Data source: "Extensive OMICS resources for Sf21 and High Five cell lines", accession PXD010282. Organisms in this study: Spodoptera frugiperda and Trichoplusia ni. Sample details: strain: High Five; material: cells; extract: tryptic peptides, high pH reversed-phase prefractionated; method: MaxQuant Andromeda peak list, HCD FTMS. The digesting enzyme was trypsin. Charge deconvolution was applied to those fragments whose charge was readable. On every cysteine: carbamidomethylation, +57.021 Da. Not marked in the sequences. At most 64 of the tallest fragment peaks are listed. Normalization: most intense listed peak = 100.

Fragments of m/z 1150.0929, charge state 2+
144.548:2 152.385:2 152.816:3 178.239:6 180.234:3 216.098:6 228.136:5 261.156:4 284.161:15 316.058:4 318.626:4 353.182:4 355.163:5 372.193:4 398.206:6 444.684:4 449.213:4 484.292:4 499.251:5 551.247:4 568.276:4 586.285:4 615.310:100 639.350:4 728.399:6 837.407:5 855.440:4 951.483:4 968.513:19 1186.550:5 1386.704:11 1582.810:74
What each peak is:
261.156	y2 +NK
615.310	y5 +PQE
728.399	y6 +I
1186.550	y10
1386.704	y12 +SI
1582.810	y14 +PV
372.193	y3-H2O
284.161	b3-H2O
398.206	b4-H2O
499.251	b5-H2O
586.285	b6-H2O
216.098	int. NT
228.136	int. IN
355.163	int. PQE
639.350	int. PVSINQ
Best candidate: STINTSLPVSINQSEIPQENK
Match probability: 0.90
Alternative assignments: none in contention
Molecular formula: C97H163N27O37; Theoretical neutral mass: 2298.1703 Da; Mass error: +0.4 ppm; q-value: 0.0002; Source protein: Uncharacterized protein LOC113504835 isoform X1 (LOC113504835, A0A7E5WR35); Observed mass: 2298.171 Da; Stretches of unproven order: S1-L7, P8-V9, S10-I11, N12-E15, P17-E19, N20-K21